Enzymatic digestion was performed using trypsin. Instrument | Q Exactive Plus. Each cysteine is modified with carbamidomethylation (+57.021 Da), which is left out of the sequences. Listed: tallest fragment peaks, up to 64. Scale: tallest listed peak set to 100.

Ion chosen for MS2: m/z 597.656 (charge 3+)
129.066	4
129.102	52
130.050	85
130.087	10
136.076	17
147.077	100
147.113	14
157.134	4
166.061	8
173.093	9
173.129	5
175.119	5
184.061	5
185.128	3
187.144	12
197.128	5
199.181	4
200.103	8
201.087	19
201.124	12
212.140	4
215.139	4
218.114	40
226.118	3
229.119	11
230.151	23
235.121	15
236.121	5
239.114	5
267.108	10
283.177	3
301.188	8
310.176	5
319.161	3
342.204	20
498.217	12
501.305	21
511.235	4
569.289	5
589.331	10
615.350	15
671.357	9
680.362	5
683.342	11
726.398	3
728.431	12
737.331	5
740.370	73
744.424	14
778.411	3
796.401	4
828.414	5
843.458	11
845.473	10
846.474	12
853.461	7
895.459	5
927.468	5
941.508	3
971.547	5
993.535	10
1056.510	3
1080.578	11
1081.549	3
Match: TKAQSVIDKASETLTAQ
Match confidence: near certain
Competing matches: none
Modified residues: none; Elemental formula: C75H131N21O29; Intensity explained: 48%; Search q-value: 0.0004; Residues the ladder does not order: T1-K2, Q4-V6, A10-T13
Peak labels:
ion	m/z
y1	147.077
y1-NH3	130.050
y2	218.114
b2	230.151
y2-NH3	201.087
b6	615.350
b7	728.431
int. ID-CO	201.124
int. TL-CO	187.144
int. ID	229.119
b8	843.458
int. TA	173.093
b13-H2O²⁺	671.357
y2-H2O	200.103
b3	301.188
b13²⁺	680.362
b9	971.547
int. TL-H2O	197.128
b2-H2O	212.140
int. TL	215.139
y1-H2O	129.066
b3-H2O	283.177
y3	319.161